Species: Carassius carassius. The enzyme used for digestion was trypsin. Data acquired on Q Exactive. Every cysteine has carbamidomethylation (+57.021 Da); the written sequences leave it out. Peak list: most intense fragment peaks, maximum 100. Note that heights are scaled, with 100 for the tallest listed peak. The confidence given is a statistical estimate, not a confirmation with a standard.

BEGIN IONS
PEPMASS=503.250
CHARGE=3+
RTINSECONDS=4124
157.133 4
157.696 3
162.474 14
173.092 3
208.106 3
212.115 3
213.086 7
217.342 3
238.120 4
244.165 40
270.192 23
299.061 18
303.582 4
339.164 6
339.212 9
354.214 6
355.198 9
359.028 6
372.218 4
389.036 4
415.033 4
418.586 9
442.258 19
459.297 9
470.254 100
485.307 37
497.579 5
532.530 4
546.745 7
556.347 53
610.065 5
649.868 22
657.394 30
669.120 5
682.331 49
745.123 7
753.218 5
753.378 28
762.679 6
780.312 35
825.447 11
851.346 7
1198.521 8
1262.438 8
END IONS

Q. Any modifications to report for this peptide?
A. Yes, the peptide bears phosphorylation on S3.

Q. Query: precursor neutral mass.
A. 1506.728 Da, found by subtracting 1.00728 from the m/z and multiplying the difference by 3.

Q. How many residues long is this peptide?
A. 13 residues in total.

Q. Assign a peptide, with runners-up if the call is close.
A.
* RLS[+79.9663]MPDATAIQPK	high, 99%

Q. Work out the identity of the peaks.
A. int AT = 173.09, int PD = 213.09, y2+ = 244.17, b2+ = 270.19, b3-H3PO4+ = 339.21, y3-H2O+ = 354.21, y3-NH3+ = 355.20, b4-H3PO4+ = 470.25, y4+ = 485.31, prec-NH3+++ = 497.58, y5+ = 556.35, y6+ = 657.39, b6-H3PO4+ = 682.33, b7-H3PO4+ = 753.38, b6+ = 780.31, y8-H2O+ = 825.45, b7+ = 851.35

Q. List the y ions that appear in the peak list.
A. y2, y4, y5 and y6.